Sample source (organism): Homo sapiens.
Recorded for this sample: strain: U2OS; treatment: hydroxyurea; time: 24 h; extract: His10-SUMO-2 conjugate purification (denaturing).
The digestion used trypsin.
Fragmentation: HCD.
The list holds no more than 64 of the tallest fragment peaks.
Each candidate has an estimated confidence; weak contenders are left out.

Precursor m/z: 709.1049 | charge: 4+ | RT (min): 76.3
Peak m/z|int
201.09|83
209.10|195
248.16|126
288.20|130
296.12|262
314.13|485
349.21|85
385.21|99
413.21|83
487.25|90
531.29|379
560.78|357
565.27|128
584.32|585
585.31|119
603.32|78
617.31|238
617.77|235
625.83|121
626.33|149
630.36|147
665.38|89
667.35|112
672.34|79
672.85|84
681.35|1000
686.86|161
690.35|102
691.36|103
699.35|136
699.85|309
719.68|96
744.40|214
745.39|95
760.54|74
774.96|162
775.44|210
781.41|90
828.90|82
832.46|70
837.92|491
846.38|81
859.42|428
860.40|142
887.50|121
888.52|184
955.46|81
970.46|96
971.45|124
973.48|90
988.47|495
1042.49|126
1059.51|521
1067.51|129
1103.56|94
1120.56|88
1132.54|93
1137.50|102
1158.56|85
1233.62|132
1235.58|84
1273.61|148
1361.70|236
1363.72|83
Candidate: AHIQDVHTAFLQPTDVAEDNVNELR at M+1 [0.90]
PTMs: none
Formula: C122H190N36O42
Theoretical neutral mass: 2831.3838 Da
Explained intensity: 58%
Bond coverage: 14 of 24
Measured neutral mass: 2832.390 Da (M+1 peak)
Order taken from the database: A1-H2, I3-D5, V6-A9, L11-Q12, P13-T14, N22-E23, L24-R25
Peak identities:
* 201.09 = internal AE
* 209.10 = b2
* 288.20 = y2
* 296.12 = internal PTD-18
* 314.13 = internal PTD
* 413.21 = internal PTDV
* 487.25 = b9(2+)
* 531.29 = y4
* 560.78 = b10(2+)
* 565.27 = b5
* 630.36 = y5
* 672.34 = b12-18(2+)
* 672.85 = b12-17(2+)
* 681.35 = b12(2+)
* 744.40 = y6
* 828.90 = b15-18(2+)
* 837.92 = b15(2+)
* 859.42 = y7
* 970.46 = y8-18
* 971.45 = y8-17
* 973.48 = b9
* 988.47 = y8
* 1042.49 = y9-17
* 1059.51 = y9
* 1120.56 = b10
* 1158.56 = y10
* 1273.61 = y11
* 1361.70 = b12